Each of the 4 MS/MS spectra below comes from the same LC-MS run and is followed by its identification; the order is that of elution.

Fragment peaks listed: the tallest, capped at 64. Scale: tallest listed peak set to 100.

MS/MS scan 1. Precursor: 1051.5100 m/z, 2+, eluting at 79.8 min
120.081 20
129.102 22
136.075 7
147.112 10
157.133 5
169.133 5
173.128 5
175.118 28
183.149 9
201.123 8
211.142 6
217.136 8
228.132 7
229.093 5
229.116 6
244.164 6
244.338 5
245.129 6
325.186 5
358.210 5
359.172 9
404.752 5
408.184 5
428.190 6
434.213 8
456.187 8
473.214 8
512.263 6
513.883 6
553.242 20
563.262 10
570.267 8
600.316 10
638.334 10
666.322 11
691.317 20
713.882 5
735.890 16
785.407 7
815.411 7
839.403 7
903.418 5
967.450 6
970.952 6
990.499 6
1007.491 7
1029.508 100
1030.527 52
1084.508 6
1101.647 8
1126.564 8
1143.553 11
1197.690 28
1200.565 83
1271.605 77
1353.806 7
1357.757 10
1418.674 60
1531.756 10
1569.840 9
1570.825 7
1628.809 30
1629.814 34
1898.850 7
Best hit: MLNNPLFAGNPQLQEQMR with an M+1 precursor [0.90]
Molecular formula: C90H145N27O27S2 | Calculated monoisotopic mass: 2100.0245 Da | Source protein: Ubiquilin-1 (UBQLN1, Q9UMX0) | Order taken from the database: M1-L2, P11-L13, Q16-M17
Fragment annotation: 175.12 y1; 434.21 y3; 563.26 y4; 691.32 y5; 1029.51 y8; 1143.55 y9; 1200.57 y10; 1271.61 y11; 1418.67 y12; 1531.76 y13; 1628.81 y14; 245.13 b2; 359.17 b3; 473.21 b4; 570.27 b5; 456.19 b4-NH3; 553.24 b5-NH3; 666.32 b6-NH3; 217.14 a2; 183.15 internal PL-CO; 211.14 internal PL; 228.13 internal LN; 229.09 internal NN; 325.19 internal NPL; 358.21 internal PLF; 120.08 Imm-F; 1629.81 y14 isotope

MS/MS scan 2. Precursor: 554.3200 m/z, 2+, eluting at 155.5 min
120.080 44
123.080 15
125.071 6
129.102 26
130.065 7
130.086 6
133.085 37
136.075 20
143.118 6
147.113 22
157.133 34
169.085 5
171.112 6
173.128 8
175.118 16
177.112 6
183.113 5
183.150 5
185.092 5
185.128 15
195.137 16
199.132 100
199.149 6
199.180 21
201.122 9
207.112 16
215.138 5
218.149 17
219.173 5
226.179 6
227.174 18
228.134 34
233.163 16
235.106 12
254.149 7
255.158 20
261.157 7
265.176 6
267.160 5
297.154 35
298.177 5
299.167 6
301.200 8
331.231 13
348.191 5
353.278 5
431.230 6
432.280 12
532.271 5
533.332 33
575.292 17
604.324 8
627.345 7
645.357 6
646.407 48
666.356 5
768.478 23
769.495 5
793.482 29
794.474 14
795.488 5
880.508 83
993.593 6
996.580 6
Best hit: (+43.01)-AISFLTTLAK [0.99]
Molecular formula: C51H86N12O15 | Calculated monoisotopic mass: 1106.6336 Da | Mass error: -7.3 ppm | Source protein: Cullin-associated NEDD8-dissociated protein 1 (CAND1, Q86VP6) | Order taken from the database: none
Fragment annotation: 147.11 y1; 218.15 y2; 331.23 y3; 432.28 y4; 533.33 y5; 646.41 y6; 793.48 y7; 880.51 y8; 993.59 y9; 228.13 b2; 129.10 y1-H2O; 130.09 y1-NH3; 201.12 y2-NH3; 297.15 b3-H2O; 348.19 internal ISF; 120.08 Imm-F

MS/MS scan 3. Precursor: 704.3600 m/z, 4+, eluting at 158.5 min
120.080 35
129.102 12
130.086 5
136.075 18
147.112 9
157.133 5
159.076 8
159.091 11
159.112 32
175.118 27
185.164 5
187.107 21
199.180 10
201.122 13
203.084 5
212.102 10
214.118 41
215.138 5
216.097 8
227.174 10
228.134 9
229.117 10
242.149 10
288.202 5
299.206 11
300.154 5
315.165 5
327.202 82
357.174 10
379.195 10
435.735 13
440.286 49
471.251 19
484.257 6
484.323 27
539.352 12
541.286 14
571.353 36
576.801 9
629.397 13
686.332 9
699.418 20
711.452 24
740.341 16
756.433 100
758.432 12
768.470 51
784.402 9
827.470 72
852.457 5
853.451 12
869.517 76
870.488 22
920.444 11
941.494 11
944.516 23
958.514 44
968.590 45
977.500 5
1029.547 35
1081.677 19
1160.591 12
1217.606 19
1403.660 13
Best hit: SVQSGNLALAASAAAVDAGMAMAGQSPVLR [0.99]
Molecular formula: C117H200N36O40S2 | Calculated monoisotopic mass: 2813.4164 Da | Mass error: -2.0 ppm | Source protein: Polypyrimidine tract-binding protein 1 (PTBP1, P26599) | Order taken from the database: S1-V2, S4-A10, A11-V16, D17-A18, P27-V28
Fragment annotation: 175.12 y1; 288.20 y2; 484.32 y4; 571.35 y5; 699.42 y6; 756.43 y7; 827.47 y8; 958.51 y9; 1029.55 y10; 1160.59 y11; 1217.61 y12; 1403.66 y14; 187.11 b2; 315.17 b3; 941.49 b10; 471.25 y9-NH3 2+; 852.46 b9-H2O; 159.11 a2; 214.12 internal AAA; 242.15 internal AAV; 327.20 internal ALAA; 357.17 internal AAVD

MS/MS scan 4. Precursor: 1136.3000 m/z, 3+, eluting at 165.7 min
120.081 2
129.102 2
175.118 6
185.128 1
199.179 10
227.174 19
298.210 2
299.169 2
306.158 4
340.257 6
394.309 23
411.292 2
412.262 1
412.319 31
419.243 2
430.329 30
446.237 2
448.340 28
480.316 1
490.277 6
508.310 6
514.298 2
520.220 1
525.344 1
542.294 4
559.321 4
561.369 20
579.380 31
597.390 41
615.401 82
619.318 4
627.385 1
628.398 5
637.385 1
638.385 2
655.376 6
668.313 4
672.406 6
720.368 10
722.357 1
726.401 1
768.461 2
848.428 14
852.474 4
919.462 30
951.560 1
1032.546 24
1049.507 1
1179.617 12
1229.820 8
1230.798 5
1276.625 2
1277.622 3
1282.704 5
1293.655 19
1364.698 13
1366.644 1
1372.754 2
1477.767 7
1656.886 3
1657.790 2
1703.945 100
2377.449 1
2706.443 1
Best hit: (+43.01)-VQTQHPIRKGLHHKILLANFLAQTEALMR [0.99]
Molecular formula: C152H252N48O39S | Calculated monoisotopic mass: 3405.8932 Da | Mass error: -4.4 ppm | Source protein: Glucose-6-phosphate isomerase (GPI, P06744) | Order taken from the database: V1-K14
Fragment annotation: 175.12 y1; 306.16 y2; 419.24 y3; 490.28 y4; 619.32 y5; 720.37 y6; 848.43 y7; 919.46 y8; 1032.55 y9; 1179.62 y10; 1293.66 y11; 1364.70 y12; 1477.77 y13; 1703.95 b14; 852.47 b14 2+; 1276.63 y11-NH3; 298.21 internal LLA; 299.17 internal LAN; 340.26 internal ILL; 411.29 internal ILLA; 446.24 internal LANF; 120.08 Imm-F

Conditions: Sample from Homo sapiens. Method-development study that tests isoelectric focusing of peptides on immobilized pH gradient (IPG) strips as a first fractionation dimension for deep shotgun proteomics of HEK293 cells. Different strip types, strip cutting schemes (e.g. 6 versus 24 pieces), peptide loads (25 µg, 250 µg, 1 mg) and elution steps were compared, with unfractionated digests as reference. The sample: run type: fraction series; strain: HEK293; material: cells; dose: 1 mg peptide; fraction: 03. The spectra were recorded with HCD fragmentation.